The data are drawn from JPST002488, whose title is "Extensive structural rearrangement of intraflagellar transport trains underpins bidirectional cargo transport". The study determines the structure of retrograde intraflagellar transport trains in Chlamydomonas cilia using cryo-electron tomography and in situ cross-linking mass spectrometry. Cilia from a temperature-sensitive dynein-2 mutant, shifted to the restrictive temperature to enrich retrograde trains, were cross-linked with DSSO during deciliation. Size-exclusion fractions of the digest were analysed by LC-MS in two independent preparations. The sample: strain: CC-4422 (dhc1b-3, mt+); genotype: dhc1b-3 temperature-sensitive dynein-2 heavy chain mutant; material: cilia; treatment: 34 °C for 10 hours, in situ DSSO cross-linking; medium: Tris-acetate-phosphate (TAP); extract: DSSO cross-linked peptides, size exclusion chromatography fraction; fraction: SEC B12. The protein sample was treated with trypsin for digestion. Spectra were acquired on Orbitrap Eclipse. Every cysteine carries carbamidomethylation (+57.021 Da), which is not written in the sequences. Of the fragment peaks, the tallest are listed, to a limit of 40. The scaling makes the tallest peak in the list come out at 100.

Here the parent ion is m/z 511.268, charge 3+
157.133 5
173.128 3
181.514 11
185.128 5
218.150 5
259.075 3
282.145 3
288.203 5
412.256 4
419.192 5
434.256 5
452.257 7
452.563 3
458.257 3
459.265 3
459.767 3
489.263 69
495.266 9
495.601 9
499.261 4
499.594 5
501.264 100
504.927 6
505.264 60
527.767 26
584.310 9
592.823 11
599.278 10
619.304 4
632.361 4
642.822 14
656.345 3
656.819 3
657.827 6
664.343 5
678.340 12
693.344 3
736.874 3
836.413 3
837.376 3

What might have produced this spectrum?
RSPEELRADLM[Oxidation]AK, 0.99

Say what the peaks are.
y2 218.15
b5 599.28
b9^2+ 527.77
b10^2+ 584.31
b11^2+ 657.83
b12^2+ 693.34
y8-18^2+ 458.26
p-18^3+ 505.26

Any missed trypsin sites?
The missed-cleavage count is 2, with no cut after R1 and R7.